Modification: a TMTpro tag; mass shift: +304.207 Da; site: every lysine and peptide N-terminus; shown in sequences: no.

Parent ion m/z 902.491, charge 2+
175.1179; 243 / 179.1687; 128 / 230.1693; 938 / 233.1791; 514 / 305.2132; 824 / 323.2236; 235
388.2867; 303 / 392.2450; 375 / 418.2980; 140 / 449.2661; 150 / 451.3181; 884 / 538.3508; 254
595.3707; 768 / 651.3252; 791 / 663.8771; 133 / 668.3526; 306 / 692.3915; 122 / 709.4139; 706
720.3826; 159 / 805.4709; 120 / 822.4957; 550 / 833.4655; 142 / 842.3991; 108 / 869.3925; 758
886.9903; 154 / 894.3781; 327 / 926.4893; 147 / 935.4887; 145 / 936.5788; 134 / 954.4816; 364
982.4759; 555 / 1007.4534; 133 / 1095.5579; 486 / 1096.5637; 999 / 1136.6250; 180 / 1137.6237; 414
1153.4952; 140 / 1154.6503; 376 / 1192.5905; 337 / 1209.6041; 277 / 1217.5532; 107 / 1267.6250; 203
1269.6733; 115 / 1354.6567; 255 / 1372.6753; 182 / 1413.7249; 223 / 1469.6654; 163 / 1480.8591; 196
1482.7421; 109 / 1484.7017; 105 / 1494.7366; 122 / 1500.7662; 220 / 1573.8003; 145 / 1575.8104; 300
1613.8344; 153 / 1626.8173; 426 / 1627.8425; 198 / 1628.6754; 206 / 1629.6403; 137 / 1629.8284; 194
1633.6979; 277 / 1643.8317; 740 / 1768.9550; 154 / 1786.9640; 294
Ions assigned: 451.3181 = y1; 538.3508 = y2; 595.3707 = y3; 709.4139 = y4; 822.4957 = y5; 392.2450 = b1; 449.2661 = b2; 651.3252 = b4; 869.3925 = b5; 982.4759 = b6; 1095.5579 = b7; 1209.6041 = b8; 692.3915 = y4-NH3; 805.4709 = y5-NH3; 1136.6250 = y7-NH3; 954.4816 = a6; 305.2132 = intact tag
First choice: SGSDW(+31.99)ILNGSK
Confidence in the match: strong, 90%
Runners-up: none found
Share of listed intensity explained: 41%
Bonds covered: 9 of 10
Neutral mass: 1802.967 Da
Residues whose order the peaks leave open: S3-D4

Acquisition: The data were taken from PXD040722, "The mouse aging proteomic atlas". The sample was taken from Mus musculus. Sample conditions: strain: C57BL/6J; genotype: wild type; mixed in run: ages 6, 15, 24 and 30 months. Digest: trypsin. Acquisition instrument: Orbitrap Fusion Lumos.